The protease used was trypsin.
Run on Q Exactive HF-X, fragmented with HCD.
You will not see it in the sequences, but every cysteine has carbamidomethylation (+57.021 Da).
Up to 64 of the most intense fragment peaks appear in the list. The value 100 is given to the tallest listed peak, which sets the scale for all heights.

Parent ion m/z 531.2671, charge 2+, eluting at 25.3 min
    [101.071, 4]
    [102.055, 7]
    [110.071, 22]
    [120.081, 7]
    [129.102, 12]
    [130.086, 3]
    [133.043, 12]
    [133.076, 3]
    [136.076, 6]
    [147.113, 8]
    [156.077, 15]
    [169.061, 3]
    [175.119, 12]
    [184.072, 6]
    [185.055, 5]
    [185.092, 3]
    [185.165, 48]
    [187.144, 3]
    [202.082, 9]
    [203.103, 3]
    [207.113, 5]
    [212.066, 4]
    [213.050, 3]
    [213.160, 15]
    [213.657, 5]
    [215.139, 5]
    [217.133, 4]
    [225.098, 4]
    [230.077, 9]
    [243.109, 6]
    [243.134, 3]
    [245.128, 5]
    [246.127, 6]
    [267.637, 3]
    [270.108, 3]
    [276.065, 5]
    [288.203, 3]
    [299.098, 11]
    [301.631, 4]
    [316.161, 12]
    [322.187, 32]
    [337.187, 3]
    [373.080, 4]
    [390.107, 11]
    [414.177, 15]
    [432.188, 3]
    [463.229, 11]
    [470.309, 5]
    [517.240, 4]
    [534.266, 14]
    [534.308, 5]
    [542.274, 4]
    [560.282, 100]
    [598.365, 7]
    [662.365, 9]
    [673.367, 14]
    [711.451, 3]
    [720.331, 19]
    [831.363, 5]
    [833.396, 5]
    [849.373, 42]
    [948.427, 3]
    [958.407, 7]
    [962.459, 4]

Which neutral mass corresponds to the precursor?
From (m/z − 1.00728) × 2 we get 1060.520 Da.

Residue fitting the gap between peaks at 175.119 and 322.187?
A gap of 147.068 fits phenylalanine (F), residue mass 147.068.

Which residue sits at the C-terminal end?
Residue: arginine (R).

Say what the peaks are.
102.055 is immonium E, 120.081 is immonium F, 175.119 is y1, 185.165 is a2, 213.160 is b2, 267.637 is y4 2+, 322.187 is y2, 517.240 is y4-NH3, 534.266 is y4, 720.331 is y6, 831.363 is y7-H2O, 849.373 is y7, 962.459 is y8

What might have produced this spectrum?
1. VIEGEPDFR | 99%

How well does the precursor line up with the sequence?
The expected m/z is 531.2667, making the error +0.7 ppm.

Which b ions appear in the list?
b2.